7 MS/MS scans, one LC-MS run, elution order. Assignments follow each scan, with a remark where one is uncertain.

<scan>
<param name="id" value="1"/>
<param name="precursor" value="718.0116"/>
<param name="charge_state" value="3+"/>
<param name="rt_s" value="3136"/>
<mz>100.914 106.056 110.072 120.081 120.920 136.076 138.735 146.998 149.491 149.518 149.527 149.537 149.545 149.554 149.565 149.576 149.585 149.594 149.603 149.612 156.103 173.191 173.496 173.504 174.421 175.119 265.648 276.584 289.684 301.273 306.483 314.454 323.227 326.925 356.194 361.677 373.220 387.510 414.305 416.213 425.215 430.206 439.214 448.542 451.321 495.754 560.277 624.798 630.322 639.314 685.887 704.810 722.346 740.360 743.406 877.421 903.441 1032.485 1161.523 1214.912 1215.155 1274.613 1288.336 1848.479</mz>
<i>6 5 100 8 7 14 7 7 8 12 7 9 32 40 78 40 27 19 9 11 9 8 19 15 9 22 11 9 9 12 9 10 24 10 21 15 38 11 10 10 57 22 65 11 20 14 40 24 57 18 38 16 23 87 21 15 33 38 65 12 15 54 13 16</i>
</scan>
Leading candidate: [TMTpro]-SC[Carbamidomethyl]STHLEEC[Carbamidomethyl]LGAEPTR as its M+1 isotope (high)
PTMs: a TMTpro tag on the N-terminus, carbamidomethylation on C2 and carbamidomethylation on C9; Share of listed intensity explained: 51%; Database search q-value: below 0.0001; Order not fixed by the main ion series: S1-S3, G11-E13, P14-T15
Assignments:
immonium H 110.072
y1 175.119
y3-NH3 356.194
y3 373.220
b5-H2O++ 430.206
b5++ 439.214
b6++ 495.754
b7++ 560.277
b8++ 624.798
y6 630.322
b3 639.314
b9++ 704.810
b4-H2O 722.346
b4 740.360
y7 743.406
b5 877.421
y8 903.441
y9 1032.485
y10 1161.523
y11 1274.613

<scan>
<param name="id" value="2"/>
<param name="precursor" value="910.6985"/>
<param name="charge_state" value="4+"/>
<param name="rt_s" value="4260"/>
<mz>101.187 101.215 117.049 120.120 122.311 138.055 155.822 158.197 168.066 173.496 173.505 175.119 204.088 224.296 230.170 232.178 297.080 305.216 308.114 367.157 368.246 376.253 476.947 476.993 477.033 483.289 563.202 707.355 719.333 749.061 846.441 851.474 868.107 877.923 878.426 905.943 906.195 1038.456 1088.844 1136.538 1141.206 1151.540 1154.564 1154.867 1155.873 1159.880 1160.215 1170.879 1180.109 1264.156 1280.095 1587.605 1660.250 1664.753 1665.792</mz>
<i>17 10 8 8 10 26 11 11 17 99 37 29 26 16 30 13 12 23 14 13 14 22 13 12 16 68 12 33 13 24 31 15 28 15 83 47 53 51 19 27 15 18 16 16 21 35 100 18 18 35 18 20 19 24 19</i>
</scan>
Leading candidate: [TMTpro]-ASEDESDLEDEEEK[TMTpro]SQEDTEQK[TMTpro]R as its M+1 isotope (fairly high)
PTMs: a TMTpro tag on the N-terminus, a TMTpro tag on K14 and a TMTpro tag on K22; Share of listed intensity explained: 28%; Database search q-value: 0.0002; Order not fixed by the main ion series: S2-D4, E5-D7, D10-E17, T19-E20, Q21-K22
Assignments:
y1 175.119
whole tag 305.216
y3++ 368.246
b1 376.253
y5++ 483.289
b4 707.355
parent-H2O++++ 905.943
parent-NH3++++ 906.195
b7 1038.456
b8 1151.540
y14++ 1180.109
b17++ 1280.095

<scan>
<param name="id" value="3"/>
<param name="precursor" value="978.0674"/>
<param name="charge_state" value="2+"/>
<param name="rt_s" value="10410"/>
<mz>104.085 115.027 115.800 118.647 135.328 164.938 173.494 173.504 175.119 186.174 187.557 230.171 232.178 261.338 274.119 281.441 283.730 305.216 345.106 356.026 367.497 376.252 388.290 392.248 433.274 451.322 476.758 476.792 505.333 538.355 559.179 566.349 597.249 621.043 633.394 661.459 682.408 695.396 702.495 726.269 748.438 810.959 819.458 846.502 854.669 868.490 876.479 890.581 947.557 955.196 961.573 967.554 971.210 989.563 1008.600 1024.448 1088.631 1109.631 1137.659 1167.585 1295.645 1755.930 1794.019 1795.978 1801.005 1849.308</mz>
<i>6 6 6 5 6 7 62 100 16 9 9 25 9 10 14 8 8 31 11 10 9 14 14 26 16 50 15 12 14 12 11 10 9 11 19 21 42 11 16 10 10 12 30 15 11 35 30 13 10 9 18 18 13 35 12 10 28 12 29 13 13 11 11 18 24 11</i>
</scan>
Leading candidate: [TMTpro]-AGVNTVTTLVEN[Deamidated]K[TMTpro] (medium)
Assignments:
whole tag 305.216
b1 376.252
b2 433.274
y1 451.322
y2 566.349
y3 695.396
b6 846.502
b7 947.557
y6 1008.600
y7 1109.631

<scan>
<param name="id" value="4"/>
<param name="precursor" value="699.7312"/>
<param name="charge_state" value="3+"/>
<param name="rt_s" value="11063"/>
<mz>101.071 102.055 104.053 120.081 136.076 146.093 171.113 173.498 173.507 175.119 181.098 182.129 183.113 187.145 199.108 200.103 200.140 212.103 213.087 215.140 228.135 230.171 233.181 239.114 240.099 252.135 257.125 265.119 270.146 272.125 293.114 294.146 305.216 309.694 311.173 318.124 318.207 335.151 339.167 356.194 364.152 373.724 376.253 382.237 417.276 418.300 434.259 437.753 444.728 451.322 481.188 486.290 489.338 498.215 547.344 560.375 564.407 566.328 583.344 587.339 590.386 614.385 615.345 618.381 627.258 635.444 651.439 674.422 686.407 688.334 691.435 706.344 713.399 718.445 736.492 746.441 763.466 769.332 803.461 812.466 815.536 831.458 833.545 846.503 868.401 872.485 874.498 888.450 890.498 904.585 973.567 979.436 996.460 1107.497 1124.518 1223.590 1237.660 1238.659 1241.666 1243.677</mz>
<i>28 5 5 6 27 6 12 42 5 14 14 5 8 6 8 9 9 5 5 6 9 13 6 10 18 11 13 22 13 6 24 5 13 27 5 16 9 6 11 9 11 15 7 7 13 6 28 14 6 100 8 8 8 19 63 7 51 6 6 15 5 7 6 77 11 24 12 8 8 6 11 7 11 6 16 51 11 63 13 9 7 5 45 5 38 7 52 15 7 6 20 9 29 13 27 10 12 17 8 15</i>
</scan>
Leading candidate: YEAAGTLVTLSSAPTAIK[TMTpro] (high)
PTMs: a TMTpro tag on K18; Precursor mass error: +1.3 ppm; Share of listed intensity explained: 27%; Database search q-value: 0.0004; Order not fixed by the main ion series: Y1-E2, A4-L7, V8-S12
Assignments:
immonium E 102.055
immonium Y 136.076
int. AAG 200.103
int. APT-H2O 252.135
a2 265.119
int. APT 270.146
int. EAA 272.125
b2 293.114
whole tag 305.216
b3 364.152
y5++ 417.276
y1 451.322
y2 564.407
y3 635.444
b7-H2O 688.334
b7 706.344
y4 736.492
y5-H2O 815.536
y5 833.545
b9-H2O 888.450
y6 904.585

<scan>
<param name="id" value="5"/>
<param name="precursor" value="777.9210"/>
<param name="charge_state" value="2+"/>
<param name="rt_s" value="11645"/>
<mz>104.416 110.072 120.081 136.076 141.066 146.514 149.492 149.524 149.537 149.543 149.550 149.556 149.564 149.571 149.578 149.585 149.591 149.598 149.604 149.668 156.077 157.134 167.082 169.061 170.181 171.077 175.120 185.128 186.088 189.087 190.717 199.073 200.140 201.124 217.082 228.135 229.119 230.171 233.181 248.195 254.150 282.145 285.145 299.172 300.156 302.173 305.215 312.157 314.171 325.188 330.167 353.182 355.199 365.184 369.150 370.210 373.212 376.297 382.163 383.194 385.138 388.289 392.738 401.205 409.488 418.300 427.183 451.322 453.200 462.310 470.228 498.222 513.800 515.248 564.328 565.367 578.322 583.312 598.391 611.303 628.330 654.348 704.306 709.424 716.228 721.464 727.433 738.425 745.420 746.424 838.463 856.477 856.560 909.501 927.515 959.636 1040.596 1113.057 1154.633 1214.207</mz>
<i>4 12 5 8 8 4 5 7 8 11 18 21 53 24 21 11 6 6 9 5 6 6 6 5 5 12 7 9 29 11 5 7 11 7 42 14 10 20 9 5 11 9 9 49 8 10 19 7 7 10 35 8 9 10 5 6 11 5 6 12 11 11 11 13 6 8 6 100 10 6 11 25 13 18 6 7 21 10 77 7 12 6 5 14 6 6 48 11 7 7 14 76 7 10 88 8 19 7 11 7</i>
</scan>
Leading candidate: TDIANLAEEFK[TMTpro] (high)
PTMs: a TMTpro tag on K11; Precursor mass error: +0.8 ppm; Share of listed intensity explained: 58%; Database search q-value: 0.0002; Order not fixed by the main ion series: T1-D2
Assignments:
immonium F 120.081
int. IA-CO 157.134
int. IA 185.128
int. AN 186.088
a2 189.087
b2-H2O 199.073
int. NL-CO 200.140
int. DI-CO 201.124
b2 217.082
int. NL 228.135
int. DI 229.119
int. IAN 299.172
int. DIA 300.156
a3 302.173
whole tag 305.215
b3-H2O 312.157
int. LAE 314.171
b3 330.167
int. ANLA 370.210
a4 373.212
b4-H2O 383.194
b4 401.205
y1 451.322
b5-NH3 498.222
b5 515.248
y2 598.391
b6-NH3 611.303
b6 628.330
y3-H2O 709.424
y3 727.433
y4-H2O 838.463
y4 856.477
y5-H2O 909.501
y5 927.515
y6 1040.596
y7 1154.633

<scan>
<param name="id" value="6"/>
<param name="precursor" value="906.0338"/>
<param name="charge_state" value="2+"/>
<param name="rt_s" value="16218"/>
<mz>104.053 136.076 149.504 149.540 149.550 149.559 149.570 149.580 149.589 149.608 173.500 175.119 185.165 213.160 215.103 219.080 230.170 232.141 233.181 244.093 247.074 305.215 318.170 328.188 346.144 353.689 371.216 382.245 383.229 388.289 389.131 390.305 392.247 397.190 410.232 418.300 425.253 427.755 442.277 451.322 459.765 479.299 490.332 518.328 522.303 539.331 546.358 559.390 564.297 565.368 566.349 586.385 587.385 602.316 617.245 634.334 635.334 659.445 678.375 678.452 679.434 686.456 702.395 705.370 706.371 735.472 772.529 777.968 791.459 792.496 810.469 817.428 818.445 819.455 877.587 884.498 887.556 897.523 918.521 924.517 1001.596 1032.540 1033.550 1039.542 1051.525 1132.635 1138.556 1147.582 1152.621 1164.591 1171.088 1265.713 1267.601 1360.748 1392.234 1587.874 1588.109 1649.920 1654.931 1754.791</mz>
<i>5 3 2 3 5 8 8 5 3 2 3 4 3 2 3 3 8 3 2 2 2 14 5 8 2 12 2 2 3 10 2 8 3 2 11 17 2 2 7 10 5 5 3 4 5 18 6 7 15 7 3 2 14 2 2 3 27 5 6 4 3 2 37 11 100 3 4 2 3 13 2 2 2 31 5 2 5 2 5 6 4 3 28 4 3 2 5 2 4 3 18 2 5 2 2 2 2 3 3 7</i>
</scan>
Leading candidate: [TMTpro]-IQLIN[Deamidated]NMLDK[TMTpro] (fairly high)
PTMs: a TMTpro tag on the N-terminus, deamidation on N5 and a TMTpro tag on K10; Precursor mass error: +0.6 ppm; Share of listed intensity explained: 16%; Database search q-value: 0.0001; Order not fixed by the main ion series: none
Assignments:
immonium M 104.053
whole tag 305.215
a1 390.305
b1 418.300
y1 451.322
b2 546.358
y2 566.349
b3 659.445
y3 679.434
b4 772.529
y4 810.469
b5 887.556
parent-NH3++ 897.523
y5 924.517
b6 1001.596
y6 1039.542
b7 1132.635
y7 1152.621
y8 1265.713
b9 1360.748

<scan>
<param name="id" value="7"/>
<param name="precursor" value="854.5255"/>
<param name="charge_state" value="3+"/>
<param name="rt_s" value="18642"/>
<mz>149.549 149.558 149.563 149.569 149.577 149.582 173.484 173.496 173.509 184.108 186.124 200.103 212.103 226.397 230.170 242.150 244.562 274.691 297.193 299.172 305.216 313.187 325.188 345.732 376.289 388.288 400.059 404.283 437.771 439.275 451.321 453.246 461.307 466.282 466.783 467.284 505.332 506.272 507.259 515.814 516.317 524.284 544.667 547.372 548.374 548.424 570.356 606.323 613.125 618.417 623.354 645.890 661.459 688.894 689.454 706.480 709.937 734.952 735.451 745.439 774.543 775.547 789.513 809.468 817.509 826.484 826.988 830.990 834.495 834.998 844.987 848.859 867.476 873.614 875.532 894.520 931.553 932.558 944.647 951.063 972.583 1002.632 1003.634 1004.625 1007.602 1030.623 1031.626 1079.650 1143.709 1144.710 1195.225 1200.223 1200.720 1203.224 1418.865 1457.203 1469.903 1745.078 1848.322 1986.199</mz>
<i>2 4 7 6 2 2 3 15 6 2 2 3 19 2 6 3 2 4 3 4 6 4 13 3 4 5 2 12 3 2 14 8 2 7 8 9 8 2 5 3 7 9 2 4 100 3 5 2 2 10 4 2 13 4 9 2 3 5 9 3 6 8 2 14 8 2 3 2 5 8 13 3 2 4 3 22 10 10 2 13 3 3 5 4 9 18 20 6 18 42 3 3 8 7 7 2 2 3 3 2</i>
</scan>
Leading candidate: [TMTpro]-VPFSQEIK[TMTpro]DLILPK[TMTpro] + a sodium ion in place of a proton (+21.982 Da) (site open) (low)
Assignments:
y2++ 274.691
whole tag 305.216
a1 376.289
b1 404.283
y1 451.321
y2 548.374
y3 661.459
y4 774.543
b10++ 894.520
b11++ 951.063
b12++ 1007.602
y13++ 1079.650

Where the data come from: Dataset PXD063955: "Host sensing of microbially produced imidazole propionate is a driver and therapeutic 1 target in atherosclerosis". Material from Mus musculus was analysed. For digestion, trypsin was used. Mass spectrometer Orbitrap Fusion, fragmentation HCD.